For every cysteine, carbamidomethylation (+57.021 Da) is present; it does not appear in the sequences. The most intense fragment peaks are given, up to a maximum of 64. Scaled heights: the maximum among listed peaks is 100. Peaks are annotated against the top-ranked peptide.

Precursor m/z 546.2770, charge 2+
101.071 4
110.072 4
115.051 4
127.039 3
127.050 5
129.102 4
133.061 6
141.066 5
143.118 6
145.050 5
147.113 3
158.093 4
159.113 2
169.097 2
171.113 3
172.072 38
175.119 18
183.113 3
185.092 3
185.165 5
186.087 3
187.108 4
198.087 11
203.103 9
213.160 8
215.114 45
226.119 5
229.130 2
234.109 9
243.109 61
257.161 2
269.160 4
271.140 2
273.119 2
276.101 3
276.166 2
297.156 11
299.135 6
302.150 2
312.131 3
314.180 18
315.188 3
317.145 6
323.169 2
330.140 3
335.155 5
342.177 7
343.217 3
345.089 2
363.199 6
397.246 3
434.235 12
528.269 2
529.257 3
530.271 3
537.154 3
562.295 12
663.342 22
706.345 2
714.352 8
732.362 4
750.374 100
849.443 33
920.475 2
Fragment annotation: y7 at 750.374, b4 at 243.109, a4 at 215.114, b3 at 172.072, y8 at 849.443, y6 at 663.342, y1 at 175.119, a5 at 314.180, y4 at 434.235, y5 at 562.295, b5 at 342.177, y3 at 363.199, AV-CO internal at 143.118, STQ-H2O internal at 299.135, STQ internal at 317.145, b2 at 115.051, y1-NH3 at 158.093, y7-H2O at 732.362, VS internal at 187.108, immonium Q at 101.071, GGA internal at 186.087, AV internal at 171.113, y2 at 276.166, VS-H2O internal at 169.097, y9 at 920.475, y6-H2O++ at 323.169, VS-CO internal at 159.113
ID: GGGAVSTQASTR [0.99]
Modified residues: none; Monoisotopic mass: 1090.5367 Da; Precursor mass error: +2.5 ppm; Matched intensity: 73%; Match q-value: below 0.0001; Source protein: MYND-type domain-containing protein (CHLRE_02g087000v5, A0A2K3E0Z5); Residues: 1996-2007; Order taken from the database: none

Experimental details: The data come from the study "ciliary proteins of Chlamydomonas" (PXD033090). Sample from Chlamydomonas reinhardtii. Sample details: strain: 21gr (CC-1690, mt+); genotype: wild type; material: cilia. Proteolysis: trypsin. MS instrument: Q Exactive HF | fragmentation: HCD.